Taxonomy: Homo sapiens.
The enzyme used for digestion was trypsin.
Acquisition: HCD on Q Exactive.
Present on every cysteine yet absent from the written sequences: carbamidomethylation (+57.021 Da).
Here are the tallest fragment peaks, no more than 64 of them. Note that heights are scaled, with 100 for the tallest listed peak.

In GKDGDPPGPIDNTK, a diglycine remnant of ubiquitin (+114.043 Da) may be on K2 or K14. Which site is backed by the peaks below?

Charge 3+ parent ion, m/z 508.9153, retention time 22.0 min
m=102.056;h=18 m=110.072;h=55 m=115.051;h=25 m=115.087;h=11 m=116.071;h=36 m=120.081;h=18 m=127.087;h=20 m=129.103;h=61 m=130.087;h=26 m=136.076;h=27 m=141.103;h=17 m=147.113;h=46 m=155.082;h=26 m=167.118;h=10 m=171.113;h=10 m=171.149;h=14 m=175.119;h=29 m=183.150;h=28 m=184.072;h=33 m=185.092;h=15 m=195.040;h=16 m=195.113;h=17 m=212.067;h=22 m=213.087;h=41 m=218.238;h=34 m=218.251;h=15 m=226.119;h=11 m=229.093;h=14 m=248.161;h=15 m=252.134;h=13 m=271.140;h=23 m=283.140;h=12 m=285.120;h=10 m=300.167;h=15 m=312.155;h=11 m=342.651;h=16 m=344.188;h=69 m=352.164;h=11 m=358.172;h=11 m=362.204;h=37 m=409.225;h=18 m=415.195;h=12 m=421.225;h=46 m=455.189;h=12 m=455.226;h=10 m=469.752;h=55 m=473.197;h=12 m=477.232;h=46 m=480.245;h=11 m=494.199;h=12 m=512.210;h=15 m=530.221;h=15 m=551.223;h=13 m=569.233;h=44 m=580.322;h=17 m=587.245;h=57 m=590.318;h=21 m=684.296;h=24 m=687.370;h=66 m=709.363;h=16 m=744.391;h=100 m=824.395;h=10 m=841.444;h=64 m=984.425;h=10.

The modified residue is K2: GK(gg)DGDPPGPIDNTK. ion(s): y6 at 687.370, y7 at 744.391 and y8 at 841.444 | fits: K2 | does not fit: K14.

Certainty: almost certain, 99%
Matched peaks: y2-NH3^2 116.07, PG-CO internal 127.09, y1-H2O 129.10, y1-NH3 130.09, y1 147.11, PG internal 155.08, PP-CO internal 167.12, DP-CO internal 185.09, PP internal 195.11, DP internal 213.09, y2 248.16, PPG internal 252.13, b2-NH3 283.14, b5-H2O^2 285.12, b2 300.17, b6^2 342.65, y6^2 344.19, K(gg)D internal 358.17, y3 362.20, b3 415.20, y8^2 421.23, b4-NH3 455.19, y9^2 469.75, y4 477.23, PGPID internal 480.25, K(gg)DGD internal 530.22, b5-H2O 569.23, b5 587.25, y5 590.32, b6 684.30, y6 687.37, y7 744.39, y8 841.44